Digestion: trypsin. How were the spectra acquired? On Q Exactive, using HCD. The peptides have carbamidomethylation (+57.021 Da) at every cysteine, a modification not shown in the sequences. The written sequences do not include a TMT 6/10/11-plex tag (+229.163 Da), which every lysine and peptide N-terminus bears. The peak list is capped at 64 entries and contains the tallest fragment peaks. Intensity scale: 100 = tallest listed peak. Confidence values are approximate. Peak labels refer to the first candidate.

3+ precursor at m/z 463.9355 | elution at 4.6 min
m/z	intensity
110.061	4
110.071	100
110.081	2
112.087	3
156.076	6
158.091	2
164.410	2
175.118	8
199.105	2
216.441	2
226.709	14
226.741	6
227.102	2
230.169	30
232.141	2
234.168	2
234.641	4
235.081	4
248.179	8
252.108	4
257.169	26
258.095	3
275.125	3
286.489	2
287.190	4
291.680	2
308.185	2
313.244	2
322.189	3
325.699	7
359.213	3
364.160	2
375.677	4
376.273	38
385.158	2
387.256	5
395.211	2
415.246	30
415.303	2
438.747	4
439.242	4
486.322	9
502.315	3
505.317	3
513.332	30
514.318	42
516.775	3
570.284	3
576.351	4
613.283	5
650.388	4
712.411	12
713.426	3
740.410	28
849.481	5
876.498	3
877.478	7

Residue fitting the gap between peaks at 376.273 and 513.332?
The spacing comes out at 137.059. That corresponds to histidine (H), residue mass 137.059.

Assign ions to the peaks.
110.071	imm(H)
514.318	b3
376.273	y1
230.169	cleaved tag
513.332	y2
415.246	b2
740.410	b5
257.169	y2^2
712.411	a5
486.322	a3
877.478	b6
325.699	y3^2
387.256	a2
849.481	a6
438.747	y5^2
439.242	b6^2
650.388	y3
287.190	b1
713.426	a5 M+1
275.125	int HH
876.498	y5
364.160	int PEH
227.102	int PE
199.105	int PE-28

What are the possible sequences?
GQVPEHHK (secure)

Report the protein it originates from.
Pyruvate decarboxylase 2 (PDC2, Q9FFT4), residues 292 to 299; number of other genes with the same peptide: 2.

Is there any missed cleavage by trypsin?
None.

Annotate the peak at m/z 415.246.
The annotation at m/z 415.246 is b2, which stands for the first 2 residues (GQ), charge 1+.